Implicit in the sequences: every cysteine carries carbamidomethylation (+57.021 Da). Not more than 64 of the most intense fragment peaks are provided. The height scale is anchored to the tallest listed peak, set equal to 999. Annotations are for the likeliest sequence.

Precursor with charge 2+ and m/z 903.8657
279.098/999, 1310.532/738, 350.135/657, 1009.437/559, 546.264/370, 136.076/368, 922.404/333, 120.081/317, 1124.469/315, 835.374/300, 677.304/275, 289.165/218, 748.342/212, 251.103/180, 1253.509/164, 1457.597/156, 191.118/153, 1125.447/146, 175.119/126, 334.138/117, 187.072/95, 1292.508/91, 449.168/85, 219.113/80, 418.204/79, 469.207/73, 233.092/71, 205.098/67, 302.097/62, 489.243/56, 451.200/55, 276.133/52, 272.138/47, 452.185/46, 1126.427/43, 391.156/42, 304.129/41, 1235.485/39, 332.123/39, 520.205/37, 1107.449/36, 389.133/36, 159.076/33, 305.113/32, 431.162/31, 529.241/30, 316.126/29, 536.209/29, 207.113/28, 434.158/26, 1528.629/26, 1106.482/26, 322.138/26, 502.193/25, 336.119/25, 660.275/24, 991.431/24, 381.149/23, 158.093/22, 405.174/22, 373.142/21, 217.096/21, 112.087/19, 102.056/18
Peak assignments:
y1 +R 175.119
y2 +N 289.165
y3 +E 418.204
y4 +A 489.243
y5 +G 546.264
y6 +M 677.304
y7 +A 748.342
y8 +S 835.374
y9 +S 922.404
y10 +S 1009.437
y11 +D 1124.469
y12 +E 1253.509
y13 +G 1310.532
y14 +F 1457.597
y15 +A 1528.629
b2 +YD 279.098
b3 +A 350.135
y1-NH3 158.093
y2-NH3 272.138
y5-NH3 529.241
y6-NH3 660.275
y10-H2O 991.431
y11-NH3 1107.449
y13-H2O 1292.508
b3-H2O 332.123
b5-H2O 536.209
a2 251.103
a3 322.138
internal-SA 159.076
internal-DA 187.072
internal-AF-CO 191.118
internal-FG 205.098
internal-AF 219.113
internal-AFG 276.133
internal-GED 302.097
internal-DAF 334.138
internal-GEDS 389.133
internal-FGED 449.168
imm. E 102.056
imm. R-NH3 112.087
imm. F 120.081
imm. Y 136.076
Call: YDAFGEDSSSAMGAENR (almost certain, 99%)
Modifications: none
Chemical formula: C73H107N21O31S
Calculated mass: 1805.7163 Da
Precursor mass error: +0.3 ppm
Intensity explained: 89%
Cleavages seen: 15 of 16
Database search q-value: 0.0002
From protein: Nucleolar protein 58 (Nop58, Q9QZ86)
Location: 372-388
Taxon: Rattus norvegicus
Observed mass: 1805.717 Da
Order not fixed by the main ion series: Y1-D2

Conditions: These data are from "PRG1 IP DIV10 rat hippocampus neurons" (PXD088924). The sample originates from Rattus norvegicus. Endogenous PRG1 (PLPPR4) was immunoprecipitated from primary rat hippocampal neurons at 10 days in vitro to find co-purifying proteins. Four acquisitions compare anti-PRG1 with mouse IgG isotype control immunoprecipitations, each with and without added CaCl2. Proteins were digested with trypsin. MS/MS acquired on Q Exactive HF-X. These are deconvoluted peaks, so an ion of higher charge, the precursor included, can appear at its 1+ m/z.